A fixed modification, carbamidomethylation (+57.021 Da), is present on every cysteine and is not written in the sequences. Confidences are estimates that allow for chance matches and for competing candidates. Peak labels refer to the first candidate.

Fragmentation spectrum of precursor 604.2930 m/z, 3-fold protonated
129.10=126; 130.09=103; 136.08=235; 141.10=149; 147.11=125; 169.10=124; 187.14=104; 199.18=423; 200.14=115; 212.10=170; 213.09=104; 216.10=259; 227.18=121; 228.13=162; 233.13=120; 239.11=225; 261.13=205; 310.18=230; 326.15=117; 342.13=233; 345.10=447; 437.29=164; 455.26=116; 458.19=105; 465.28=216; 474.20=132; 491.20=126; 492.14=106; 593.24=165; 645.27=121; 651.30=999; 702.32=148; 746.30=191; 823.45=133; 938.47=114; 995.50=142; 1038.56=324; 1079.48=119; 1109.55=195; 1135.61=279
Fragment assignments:
| m/z | ion |
|---|---|
| 651.30 | y5 |
| 136.08 | imm Y |
| 342.13 | int. PDE |
| 310.18 | y2 |
| 593.24 | int. NPYW[Dioxidation] |
| 228.13 | b3 |
| 129.10 | y1-H2O |
| 147.11 | y1 |
| 1079.48 | y8-NH3 |
| 326.15 | y5(2+) |
| 455.26 | b5 |
| 200.14 | a3 |
| 130.09 | y1-NH3 |
Possible sequences:
1) LGGLNPYW[Dioxidation]NIPDEYK [40%]

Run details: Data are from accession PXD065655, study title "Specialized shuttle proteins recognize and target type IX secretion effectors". Biological source: Flavobacterium johnsoniae. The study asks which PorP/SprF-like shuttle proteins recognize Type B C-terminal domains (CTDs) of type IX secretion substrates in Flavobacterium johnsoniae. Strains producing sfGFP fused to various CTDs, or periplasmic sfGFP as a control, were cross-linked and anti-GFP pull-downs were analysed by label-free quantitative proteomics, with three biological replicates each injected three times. Conditions of this sample: strain: CJ1827 (streptomycin-resistant derivative of ATCC 17061); material: cell lysate; medium: Casitone Yeast Extract (CYE); extract: anti-GFP co-immunoprecipitation after DSSO cross-linking. The enzyme used for digestion was trypsin. Note that the instrument was Q Exactive Plus. Peaks come from MaxQuant's processed lists, in which most multiply charged fragments are given as 1+.